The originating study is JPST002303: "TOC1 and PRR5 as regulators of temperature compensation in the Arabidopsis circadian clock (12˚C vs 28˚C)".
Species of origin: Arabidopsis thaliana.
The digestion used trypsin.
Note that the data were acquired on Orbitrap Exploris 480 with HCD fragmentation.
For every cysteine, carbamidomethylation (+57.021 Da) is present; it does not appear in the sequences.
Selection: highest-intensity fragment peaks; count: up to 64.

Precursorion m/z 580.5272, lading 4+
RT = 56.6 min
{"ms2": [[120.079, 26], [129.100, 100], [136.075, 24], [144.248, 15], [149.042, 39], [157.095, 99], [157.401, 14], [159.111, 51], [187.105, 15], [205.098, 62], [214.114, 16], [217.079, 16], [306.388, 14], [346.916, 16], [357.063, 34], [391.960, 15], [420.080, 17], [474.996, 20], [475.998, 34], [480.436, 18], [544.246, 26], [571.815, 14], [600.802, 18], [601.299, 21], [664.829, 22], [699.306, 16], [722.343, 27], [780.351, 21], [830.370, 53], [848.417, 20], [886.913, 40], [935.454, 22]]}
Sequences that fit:
1) TMADKLTDDQITEYRESFR - probable, 90%
Calculated monoisotopic mass: 2318.0849 Da | Precursor mass error: -2.2 ppm | Backbone bonds with an ion: 5 of 18 | Observed mass: 2318.080 Da
Assignments:
ion	m/z
Imm-F	120.079
Imm-Y	136.075
a2	205.098
y9++	600.802
y9++ M+1	601.299
y10++	664.829
y11++	722.343
y13++	830.370
y14++	886.913